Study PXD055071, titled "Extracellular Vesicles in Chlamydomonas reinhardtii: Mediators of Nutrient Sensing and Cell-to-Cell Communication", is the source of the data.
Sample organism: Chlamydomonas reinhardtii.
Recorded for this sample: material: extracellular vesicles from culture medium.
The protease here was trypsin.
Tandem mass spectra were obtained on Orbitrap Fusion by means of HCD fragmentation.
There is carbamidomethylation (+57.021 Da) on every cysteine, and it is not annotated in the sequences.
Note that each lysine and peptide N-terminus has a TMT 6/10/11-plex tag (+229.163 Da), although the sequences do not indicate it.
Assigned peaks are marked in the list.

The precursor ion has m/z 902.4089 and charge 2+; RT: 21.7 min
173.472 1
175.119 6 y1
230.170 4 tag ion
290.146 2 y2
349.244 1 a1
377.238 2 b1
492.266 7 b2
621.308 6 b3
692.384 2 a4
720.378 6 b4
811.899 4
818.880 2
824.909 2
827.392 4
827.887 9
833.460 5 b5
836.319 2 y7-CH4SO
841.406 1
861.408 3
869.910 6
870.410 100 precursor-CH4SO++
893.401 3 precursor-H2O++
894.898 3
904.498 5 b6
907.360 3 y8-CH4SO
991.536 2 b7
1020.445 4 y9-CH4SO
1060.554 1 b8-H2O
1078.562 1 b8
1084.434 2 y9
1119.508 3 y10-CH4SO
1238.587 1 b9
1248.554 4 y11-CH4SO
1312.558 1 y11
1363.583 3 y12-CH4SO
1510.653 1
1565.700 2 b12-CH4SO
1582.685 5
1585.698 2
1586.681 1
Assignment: FDEVLASSCM[+15.9949]EDR
Certainty: very strong, 99%
Mods: oxidation on M10; Calculated mass: 1802.8018 Da; Intensity explained: 80%; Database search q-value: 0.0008; Protein: Golgi apparatus protein 1 (CHLRE_01g005050v5, A8JFZ2); Location: 362-374; Protein's organism: Chlamydomonas reinhardtii; Measured neutral mass: 1802.803 Da